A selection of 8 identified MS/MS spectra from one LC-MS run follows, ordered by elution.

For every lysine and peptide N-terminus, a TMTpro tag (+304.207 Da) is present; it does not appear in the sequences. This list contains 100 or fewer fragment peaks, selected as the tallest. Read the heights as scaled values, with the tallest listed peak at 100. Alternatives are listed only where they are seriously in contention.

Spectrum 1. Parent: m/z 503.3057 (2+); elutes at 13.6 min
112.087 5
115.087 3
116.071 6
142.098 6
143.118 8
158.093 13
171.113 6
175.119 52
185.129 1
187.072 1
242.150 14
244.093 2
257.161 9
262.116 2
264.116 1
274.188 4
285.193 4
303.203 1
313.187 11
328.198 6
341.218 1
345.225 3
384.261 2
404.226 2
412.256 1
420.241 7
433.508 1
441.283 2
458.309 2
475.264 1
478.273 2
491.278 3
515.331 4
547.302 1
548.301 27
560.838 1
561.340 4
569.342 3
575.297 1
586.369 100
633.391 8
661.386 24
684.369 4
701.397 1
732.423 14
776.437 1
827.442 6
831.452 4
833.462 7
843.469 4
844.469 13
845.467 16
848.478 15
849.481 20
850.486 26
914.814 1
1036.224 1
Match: DAGLAVR
Probability: 0.99
Next best: none
Bonds covered: 6 of 6; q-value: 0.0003; Order not shown by the fragments: none
Matched peaks: y6 (586.37); y1 (175.12); b3 (548.30); b4 (661.39); int AGL (242.15); b5 (732.42); y1-NH3 (158.09); int AGLA (313.19); y2-NH3 (257.16); a4 (633.39); int GL-CO (143.12); b1 (420.24); int GL (171.11); y3-NH3 (328.20); immonium R-NH3 (112.09); y5 (515.33); y2 (274.19); y3 (345.23); b2 (491.28); y6-NH3 (569.34); y4 (458.31); y4-NH3 (441.28); int GLAV (341.22); int LA (185.13)

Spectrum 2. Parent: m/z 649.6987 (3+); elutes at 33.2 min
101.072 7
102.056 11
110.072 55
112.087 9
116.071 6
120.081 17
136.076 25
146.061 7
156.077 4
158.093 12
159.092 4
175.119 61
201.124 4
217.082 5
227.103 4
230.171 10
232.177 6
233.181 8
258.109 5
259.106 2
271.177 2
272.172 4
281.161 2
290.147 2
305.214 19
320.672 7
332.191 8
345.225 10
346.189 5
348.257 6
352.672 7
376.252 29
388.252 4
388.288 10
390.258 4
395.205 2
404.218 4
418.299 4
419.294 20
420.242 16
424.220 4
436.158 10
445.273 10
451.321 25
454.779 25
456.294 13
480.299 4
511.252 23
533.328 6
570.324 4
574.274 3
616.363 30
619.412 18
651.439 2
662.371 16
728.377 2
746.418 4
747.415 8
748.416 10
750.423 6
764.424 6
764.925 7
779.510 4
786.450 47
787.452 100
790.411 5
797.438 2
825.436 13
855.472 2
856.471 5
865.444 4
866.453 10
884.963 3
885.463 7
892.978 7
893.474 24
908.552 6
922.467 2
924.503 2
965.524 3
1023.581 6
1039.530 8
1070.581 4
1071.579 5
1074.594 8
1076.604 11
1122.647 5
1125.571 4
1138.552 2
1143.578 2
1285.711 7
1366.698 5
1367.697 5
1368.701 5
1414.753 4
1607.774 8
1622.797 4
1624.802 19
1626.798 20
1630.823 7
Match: DIEYVDEATKR
Probability: 0.99
Next best: none
Bonds covered: 8 of 10; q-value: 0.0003; Order not shown by the fragments: A8-K10
Matched peaks: y1 (175.12); y5^2+ (454.78); immonium Y (136.08); cleaved tag (305.21); b1 (420.24); b3 (662.37); b4 (825.44); y1-NH3 (158.09); immonium E (102.06); immonium R-NH3 (112.09); b6 (1039.53); y8 (1285.71); y10^2+ isotope (764.93); y6 (1023.58); y10^2+ (764.42); b2 (533.33); y5 (908.55); y7 (1122.65); y4 (779.51); y9 (1414.75); y4^2+ (390.26); b5 (924.50); a4 (797.44)

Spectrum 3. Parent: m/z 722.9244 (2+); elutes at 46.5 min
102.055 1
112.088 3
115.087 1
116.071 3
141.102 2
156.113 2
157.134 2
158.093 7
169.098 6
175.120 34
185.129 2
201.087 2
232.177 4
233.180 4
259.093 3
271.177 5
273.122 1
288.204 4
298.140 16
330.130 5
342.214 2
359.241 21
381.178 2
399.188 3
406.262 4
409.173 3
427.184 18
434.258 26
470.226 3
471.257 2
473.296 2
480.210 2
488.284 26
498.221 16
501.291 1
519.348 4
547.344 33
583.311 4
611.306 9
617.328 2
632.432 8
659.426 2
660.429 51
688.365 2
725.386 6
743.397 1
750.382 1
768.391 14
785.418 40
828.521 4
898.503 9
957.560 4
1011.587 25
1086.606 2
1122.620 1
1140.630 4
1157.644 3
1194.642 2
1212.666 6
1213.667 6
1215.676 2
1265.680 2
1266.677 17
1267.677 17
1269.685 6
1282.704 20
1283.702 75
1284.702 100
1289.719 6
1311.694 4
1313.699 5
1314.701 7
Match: ELIPAEEALR
Probability: 0.99
Next best: none
Bonds covered: 9 of 9; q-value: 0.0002; Order not shown by the fragments: none
Matched peaks: b3 (660.43); y7 (785.42); y1 (175.12); b2 (547.34); y4 (488.28); b1 (434.26); y9 (1011.59); y3 (359.24); int PAEE (427.18); int PAEEA (498.22); int PAE (298.14); y7-NH3 (768.39); y8 (898.50); int PAEEAL (611.31); a3 (632.43); y1-NH3 (158.09); int PA (169.10); y2-NH3 (271.18); int AEE (330.13); b5 (828.52); y2 (288.20); a2 (519.35); a1 (406.26); b6 (957.56); immonium R-NH3 (112.09); int EE (259.09); b8 (1157.64); int AL-CO (157.13); int AL (185.13); y4-NH3 (471.26); int PA-CO (141.10); y3-NH3 (342.21); int AE (201.09); b7 (1086.61); y6 (688.37); y5 (617.33); immonium E (102.06)

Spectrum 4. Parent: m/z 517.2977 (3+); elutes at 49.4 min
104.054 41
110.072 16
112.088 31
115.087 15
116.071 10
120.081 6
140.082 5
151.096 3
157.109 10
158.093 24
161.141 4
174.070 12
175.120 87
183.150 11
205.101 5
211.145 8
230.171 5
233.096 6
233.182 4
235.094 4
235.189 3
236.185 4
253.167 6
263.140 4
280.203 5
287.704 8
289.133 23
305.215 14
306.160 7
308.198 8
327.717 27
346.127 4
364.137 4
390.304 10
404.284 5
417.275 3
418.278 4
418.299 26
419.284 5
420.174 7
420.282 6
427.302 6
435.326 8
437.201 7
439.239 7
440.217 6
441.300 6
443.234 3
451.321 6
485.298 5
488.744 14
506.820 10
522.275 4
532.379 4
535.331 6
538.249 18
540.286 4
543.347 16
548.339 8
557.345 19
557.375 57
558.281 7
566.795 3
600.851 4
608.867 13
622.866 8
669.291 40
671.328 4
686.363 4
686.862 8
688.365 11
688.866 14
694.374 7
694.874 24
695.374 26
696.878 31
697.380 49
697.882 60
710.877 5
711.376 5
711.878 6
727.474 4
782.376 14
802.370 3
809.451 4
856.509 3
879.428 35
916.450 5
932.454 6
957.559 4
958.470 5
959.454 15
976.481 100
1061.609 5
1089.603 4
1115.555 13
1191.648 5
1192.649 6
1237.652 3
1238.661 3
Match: LRPPIMTMMR
Probability: 0.99
Next best: none
Bonds covered: 9 of 9; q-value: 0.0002; Order not shown by the fragments: none
Matched peaks: y8 (976.48); y1 (175.12); b2-NH3 (557.38); immonium M (104.05); y5 (669.29); y7 (879.43); immonium R-NH3 (112.09); b3-NH3^2+ (327.72); b1 (418.30); y1-NH3 (158.09); y2-NH3 (289.13); b7^2+ (557.35); y4 (538.25); y8-NH3 (959.45); cleaved tag (305.22); y6 (782.38); y8^2+ (488.74); y9-NH3 (1115.56); int PI-CO (183.15); a1 (390.30); y1-H2O (157.11); b6^2+ (506.82); int PPI (308.20); b2^2+ (287.70); b8^2+ (622.87); int PI (211.15); b7-H2O^2+ (548.34); y3 (437.20); y3-NH3 (420.17); int PPIM (439.24); y2 (306.16); y9-NH3^2+ (558.28); int MT (233.10); b5^2+ (441.30); y7^2+ (440.22); y8-H2O (958.47); int MT-CO (205.10); int PPIMT (540.29); int PPIMTM (671.33); int MTM (364.14); int MTM-H2O (346.13); y9^2+ (566.80); int PIMT (443.23)

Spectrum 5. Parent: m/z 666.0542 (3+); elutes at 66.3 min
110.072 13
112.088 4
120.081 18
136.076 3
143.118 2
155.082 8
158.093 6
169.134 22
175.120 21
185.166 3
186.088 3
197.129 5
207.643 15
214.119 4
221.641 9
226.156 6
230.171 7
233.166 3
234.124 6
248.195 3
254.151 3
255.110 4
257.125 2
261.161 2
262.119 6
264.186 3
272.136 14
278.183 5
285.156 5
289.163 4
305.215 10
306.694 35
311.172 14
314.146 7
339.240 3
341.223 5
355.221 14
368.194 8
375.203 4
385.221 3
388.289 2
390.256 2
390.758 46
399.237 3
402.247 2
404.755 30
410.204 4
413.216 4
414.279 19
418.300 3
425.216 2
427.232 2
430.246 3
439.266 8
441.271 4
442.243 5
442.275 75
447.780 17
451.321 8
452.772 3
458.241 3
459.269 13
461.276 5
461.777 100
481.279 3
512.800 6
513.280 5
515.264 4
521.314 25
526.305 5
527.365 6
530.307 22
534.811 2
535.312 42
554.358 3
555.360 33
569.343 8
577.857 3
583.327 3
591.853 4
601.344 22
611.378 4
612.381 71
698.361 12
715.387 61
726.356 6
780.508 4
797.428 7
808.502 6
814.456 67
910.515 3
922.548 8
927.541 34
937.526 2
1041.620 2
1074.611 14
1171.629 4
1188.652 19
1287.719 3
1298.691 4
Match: HLGPVNFLVNAAGINR
Probability: 0.99
Next best: none
Bonds covered: 15 of 15; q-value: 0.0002; Order not shown by the fragments: none
Matched peaks: b6^2+ (461.78); b1 (442.28); b3 (612.38); y8 (814.46); y7 (715.39); b7^2+ (535.31); b3^2+ (306.69); y9 (927.54); b2 (555.36); b5^2+ (404.76); y5 (530.31); y6 (601.34); int PV-CO (169.13); y1 (175.12); a1 (414.28); y11 (1188.65); immonium F (120.08); y10 (1074.61); int PVN (311.17); y2-NH3 (272.14); b4^2+ (355.22); y4 (459.27); immonium H (110.07); y7-NH3 (698.36); cleaved tag (305.22); b1^2+ (221.64); b6 (922.55); int GP (155.08); int GPVN (368.19); y8-NH3 (797.43); int NAAG (314.15); int NF-CO (234.12); a2 (527.37); int NF (262.12); y1-NH3 (158.09); b5 (808.50); int VNA (285.16); y4-NH3 (442.24); int PV (197.13); b7-H2O^2+ (526.31); b2^2+ (278.18); y5-NH3 (513.28); a5 (780.51); y11-NH3 (1171.63); immonium R-NH3 (112.09); int NFL (375.20); y2 (289.16); int VN (214.12); b8^2+ (591.85); y9-NH3 (910.52); int NA (186.09); y12 (1287.72); int GPV (254.15); int PVNF (458.24); int FL-CO (233.17); y3-NH3 (385.22); b6-H2O^2+ (452.77); int NAA (257.13); int FL (261.16); y3 (402.25)

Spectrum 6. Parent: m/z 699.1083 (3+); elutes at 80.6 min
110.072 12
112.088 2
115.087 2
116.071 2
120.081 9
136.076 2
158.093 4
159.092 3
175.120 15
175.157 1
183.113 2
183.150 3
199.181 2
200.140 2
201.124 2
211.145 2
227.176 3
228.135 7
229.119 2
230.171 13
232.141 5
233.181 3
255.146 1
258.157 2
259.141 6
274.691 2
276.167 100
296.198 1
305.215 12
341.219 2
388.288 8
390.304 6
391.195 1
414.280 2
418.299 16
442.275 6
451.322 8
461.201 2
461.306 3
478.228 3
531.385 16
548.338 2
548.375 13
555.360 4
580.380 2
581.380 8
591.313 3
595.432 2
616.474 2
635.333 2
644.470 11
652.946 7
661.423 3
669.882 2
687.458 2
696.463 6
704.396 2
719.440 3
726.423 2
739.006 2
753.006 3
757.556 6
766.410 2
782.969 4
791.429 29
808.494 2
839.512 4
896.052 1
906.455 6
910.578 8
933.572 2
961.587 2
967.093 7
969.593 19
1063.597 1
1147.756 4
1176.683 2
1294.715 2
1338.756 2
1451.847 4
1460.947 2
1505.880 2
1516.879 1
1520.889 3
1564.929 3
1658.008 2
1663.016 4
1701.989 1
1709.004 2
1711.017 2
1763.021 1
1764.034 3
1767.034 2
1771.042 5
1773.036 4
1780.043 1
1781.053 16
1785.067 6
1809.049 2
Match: LLILKDSLISDTR
Probability: 0.99
Next best: none
Bonds covered: 12 of 12; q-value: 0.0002; Order not shown by the fragments: none
Matched peaks: y2 (276.17); y7 (791.43); b1 (418.30); b2 (531.39); y1 (175.12); cleaved tag (305.22); b3 (644.47); b11^2+ (910.58); b6^2+ (652.95); b7^2+ (696.46); b4 (757.56); y8 (906.46); a1 (390.30); y2-NH3 (259.14); y1-NH3 (158.09); y12^2+ (839.51); y10 (1451.85); y11^2+ (782.97); int LKD (661.42); b8^2+ (753.01); y11 (1564.93); y5 (591.31); y4 (478.23); int LI (227.18); immonium R-NH3 (112.09); y6 (704.40); y9 (1338.76); y10^2+ (726.42); a3 (616.47); y2-H2O (258.16); b5^2+ (595.43); y4-NH3 (461.20); b7-H2O^2+ (687.46); int LI-CO (199.18); y9^2+ (669.88); int SL (201.12); int SL-H2O (183.11); int KD (548.34); y3 (391.20)

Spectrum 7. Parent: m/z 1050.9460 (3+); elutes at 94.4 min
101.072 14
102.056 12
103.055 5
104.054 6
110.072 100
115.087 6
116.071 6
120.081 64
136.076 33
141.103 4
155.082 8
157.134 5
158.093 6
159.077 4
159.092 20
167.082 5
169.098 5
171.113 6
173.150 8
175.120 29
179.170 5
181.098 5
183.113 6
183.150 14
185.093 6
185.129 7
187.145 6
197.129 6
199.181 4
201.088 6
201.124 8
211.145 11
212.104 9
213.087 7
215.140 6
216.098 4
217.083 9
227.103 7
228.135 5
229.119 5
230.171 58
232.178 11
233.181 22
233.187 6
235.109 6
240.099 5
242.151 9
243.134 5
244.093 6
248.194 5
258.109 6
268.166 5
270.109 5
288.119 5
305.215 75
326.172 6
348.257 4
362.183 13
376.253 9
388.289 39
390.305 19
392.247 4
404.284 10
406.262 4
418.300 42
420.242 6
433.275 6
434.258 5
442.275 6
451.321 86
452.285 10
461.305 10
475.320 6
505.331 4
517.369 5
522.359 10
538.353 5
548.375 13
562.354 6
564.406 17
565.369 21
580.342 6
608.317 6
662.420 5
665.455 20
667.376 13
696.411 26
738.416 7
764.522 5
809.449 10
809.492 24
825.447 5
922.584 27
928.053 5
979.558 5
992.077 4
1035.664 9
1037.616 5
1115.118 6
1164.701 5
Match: LFMLLLEKEEQMDGTVTLK
Probability: 0.99
Next best: none
Bonds covered: 15 of 18; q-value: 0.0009; Order not shown by the fragments: K8-E10, G14-T15
Matched peaks: y1 (451.32); cleaved tag (305.22); immonium F (120.08); b1 (418.30); b5 (922.58); b3 (696.41); b4 (809.49); b2 (565.37); y3 (665.46); a1 (390.31); y2 (564.41); immonium Q (101.07); immonium E (102.06); b6 (1035.66); b13^2+ (1115.12); immonium M (104.05); b10^2+ (928.05); y7 (1037.62); b7 (1164.70); y4 (764.52); b11^2+ (992.08)

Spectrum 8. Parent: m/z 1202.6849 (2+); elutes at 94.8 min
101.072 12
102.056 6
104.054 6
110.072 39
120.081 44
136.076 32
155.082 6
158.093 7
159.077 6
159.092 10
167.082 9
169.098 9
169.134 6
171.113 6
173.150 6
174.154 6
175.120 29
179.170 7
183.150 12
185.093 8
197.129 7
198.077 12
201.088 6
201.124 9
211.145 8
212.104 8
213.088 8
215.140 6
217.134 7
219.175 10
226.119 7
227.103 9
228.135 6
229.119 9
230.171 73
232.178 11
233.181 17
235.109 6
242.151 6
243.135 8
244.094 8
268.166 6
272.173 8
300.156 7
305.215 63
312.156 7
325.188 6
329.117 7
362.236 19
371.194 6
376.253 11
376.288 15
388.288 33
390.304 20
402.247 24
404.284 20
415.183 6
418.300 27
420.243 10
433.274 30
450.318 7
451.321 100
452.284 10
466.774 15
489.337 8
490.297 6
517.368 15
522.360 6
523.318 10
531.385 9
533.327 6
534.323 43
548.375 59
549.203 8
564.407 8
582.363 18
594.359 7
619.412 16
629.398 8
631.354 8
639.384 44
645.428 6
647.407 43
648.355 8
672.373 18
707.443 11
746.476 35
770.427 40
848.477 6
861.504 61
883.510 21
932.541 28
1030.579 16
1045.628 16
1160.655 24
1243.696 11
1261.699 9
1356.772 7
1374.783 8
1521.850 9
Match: GATIVDALDTLFIMGMK
Probability: 0.99
Next best: none
Bonds covered: 16 of 16; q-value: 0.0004; Order not shown by the fragments: none
Matched peaks: y1 (451.32); cleaved tag (305.22); b6 (861.50); immonium F (120.08); y3 (639.38); b3 (534.32); b4 (647.41); y4 (770.43); b5 (746.48); b2 (433.27); b7 (932.54); b9 (1160.66); y5 (883.51); b1 (362.24); y2 (582.36); y6 (1030.58); a4 (619.41); b8 (1045.63); b10-H2O (1243.70); b10 (1261.70); b12 (1521.85); b11 (1374.78); b4-H2O (629.40); int DAL (300.16); b11-H2O (1356.77); immonium M (104.05); int DALD (415.18)

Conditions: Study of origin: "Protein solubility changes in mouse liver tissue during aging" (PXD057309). Taxonomy: Mus musculus. The study examines how protein solubility changes in mouse liver with age, profiling soluble and insoluble (insolubilome) protein fractions. Liver tissue fractions from mice of different ages were TMT 18-plex labelled, pooled and fractionated, so each run holds all conditions. Experimental condition: run type: fraction series; material: liver; fraction: 22. Digestion enzyme: trypsin. The fragmentation method was HCD, and the measurements were made on Orbitrap Exploris 480.